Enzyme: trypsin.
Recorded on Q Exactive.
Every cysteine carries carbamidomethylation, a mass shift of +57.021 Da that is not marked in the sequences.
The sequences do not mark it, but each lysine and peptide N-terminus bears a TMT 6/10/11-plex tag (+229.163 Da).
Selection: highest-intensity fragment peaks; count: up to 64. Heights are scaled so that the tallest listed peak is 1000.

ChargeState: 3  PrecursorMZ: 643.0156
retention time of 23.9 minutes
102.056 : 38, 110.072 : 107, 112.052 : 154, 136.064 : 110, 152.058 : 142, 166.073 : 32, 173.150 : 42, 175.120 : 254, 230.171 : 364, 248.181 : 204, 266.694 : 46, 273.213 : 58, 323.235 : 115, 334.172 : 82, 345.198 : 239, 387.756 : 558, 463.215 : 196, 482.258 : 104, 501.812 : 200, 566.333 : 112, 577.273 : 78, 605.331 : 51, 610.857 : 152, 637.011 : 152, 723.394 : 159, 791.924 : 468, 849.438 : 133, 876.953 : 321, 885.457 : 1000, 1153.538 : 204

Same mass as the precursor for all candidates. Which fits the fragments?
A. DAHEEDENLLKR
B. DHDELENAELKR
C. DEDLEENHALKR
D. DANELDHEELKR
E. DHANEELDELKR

E; DHANEELDELKR. The matched b and y ions number 6 for A, 11 for B, 6 for C, 9 for D and 14 for E.

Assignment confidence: 99%
Explained peaks: 175.12: y1; 266.69: y2^2; 323.24: y3^2; 387.76: y4^2; 501.81: y6^2; 566.33: y7^2; 723.39: y10^2; 791.92: y11^2; 345.20: b1; 482.26: b2; 334.17: b4^2; 463.22: b6^2; 1153.54: b8; 577.27: b8^2; 637.01: p-H2O^3; 102.06: imm. E; 110.07: imm. H; 230.17: whole tag